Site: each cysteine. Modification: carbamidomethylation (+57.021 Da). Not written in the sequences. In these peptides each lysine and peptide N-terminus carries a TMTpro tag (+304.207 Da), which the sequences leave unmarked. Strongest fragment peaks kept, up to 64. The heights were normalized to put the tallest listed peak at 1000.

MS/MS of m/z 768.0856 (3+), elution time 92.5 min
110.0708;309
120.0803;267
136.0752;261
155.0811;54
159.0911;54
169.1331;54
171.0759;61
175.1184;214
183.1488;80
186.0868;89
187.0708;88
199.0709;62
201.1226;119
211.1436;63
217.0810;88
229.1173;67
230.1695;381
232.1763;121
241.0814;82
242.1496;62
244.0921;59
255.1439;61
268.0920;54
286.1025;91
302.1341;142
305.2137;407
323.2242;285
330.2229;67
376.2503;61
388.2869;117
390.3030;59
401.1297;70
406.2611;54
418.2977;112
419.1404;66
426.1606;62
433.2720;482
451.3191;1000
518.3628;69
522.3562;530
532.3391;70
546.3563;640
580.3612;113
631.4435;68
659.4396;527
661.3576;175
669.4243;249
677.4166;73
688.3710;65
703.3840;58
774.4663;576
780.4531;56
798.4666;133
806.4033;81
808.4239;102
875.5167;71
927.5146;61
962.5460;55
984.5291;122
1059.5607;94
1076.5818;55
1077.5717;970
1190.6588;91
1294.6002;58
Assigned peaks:
y1 +K	451.3191
y2 +A	522.3562
y3 +F	669.4243
y4 +E	798.4666
y5 +E	927.5146
y6 +G	984.5291
b1 +Q	433.2720
b2 +L	546.3563
b3 +L	659.4396
b4 +D	774.4663
b5 +T	875.5167
b6 +S	962.5460
b7 +D	1077.5717
b8 +I	1190.6588
y4-18	780.4531
b7-18	1059.5607
a2	518.3628
a3	631.4435
QG internal	186.0868
GE internal	187.0708
DT-18 internal	199.0709
LD-28 internal	201.1226
DT internal	217.0810
LD internal	229.1173
IQ internal	242.1496
DTSD internal	419.1404
imm(F)	120.0803
tag ion	305.2137
Ranking:
- QLLDTSDIQGEEFAK [0.99]
Formula: C89[13C]14H166N20[15N]4O34
Explained intensity: 65%
Bonds covered: 14 of 14
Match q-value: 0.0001
From protein: Receptor-interacting serine/threonine-protein kinase 2 (Ripk2, P58801)
Residues: 488-502
Precursor neutral mass: 2301.235 Da
Order taken from the database: none

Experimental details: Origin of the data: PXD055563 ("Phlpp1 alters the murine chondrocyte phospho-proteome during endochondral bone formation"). Species: Mus musculus. Sample conditions: material: chondrocytes; extract: total protein (unenriched); fraction: 10. Proteins were proteolysed with trypsin. Source instrument: Orbitrap Fusion Lumos.